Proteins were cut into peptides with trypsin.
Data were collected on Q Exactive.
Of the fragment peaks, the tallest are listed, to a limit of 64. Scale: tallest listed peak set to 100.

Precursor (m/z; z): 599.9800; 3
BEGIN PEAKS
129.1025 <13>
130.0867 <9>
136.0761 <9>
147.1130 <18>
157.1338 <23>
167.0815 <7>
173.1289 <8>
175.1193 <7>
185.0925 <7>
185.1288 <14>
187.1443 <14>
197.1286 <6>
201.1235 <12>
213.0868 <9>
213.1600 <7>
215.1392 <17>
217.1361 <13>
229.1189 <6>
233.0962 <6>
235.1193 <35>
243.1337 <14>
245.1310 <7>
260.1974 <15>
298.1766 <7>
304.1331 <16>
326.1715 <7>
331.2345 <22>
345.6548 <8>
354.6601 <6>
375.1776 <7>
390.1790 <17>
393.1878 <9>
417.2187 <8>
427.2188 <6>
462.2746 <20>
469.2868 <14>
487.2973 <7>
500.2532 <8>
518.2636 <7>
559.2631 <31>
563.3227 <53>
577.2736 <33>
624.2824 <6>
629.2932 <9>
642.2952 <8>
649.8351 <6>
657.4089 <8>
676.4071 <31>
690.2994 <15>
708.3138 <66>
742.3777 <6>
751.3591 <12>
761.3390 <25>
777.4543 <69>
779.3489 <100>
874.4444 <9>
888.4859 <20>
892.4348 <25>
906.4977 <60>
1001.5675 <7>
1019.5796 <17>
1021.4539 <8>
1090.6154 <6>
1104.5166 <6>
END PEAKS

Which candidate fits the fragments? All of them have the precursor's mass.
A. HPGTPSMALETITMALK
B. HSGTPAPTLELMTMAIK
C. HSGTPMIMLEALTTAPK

Select A (HPGTPSMALETITMALK).

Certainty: 99%
Peak annotations:
mz,ion
129.1025,y1-H2O
130.0867,y1-NH3
147.1130,y1
157.1338,internal AL-CO
167.0815,internal PS-H2O
185.0925,internal PS
185.1288,internal AL
187.1443,internal TI-CO
197.1286,internal TI-H2O
215.1392,internal TI
233.0962,internal TM
235.1193,b2
243.1337,internal LE
260.1974,y2
304.1331,internal TMA
331.2345,y3
345.6548,b7-H2O++
354.6601,b7++
375.1776,b4-H2O
390.1790,b8++
393.1878,b4
417.2187,internal ITMA
462.2746,y4
500.2532,internal PSMAL
559.2631,b6-H2O
563.3227,y5
577.2736,b6
629.2932,internal PSMALE
676.4071,y6
690.2994,b7-H2O
708.3138,b7
751.3591,a8
761.3390,b8-H2O
777.4543,y7
779.3489,b8
888.4859,y8-H2O
892.4348,b9
906.4977,y8
1001.5675,y9-H2O
1019.5796,y9
1090.6154,y10
1104.5166,b11-H2O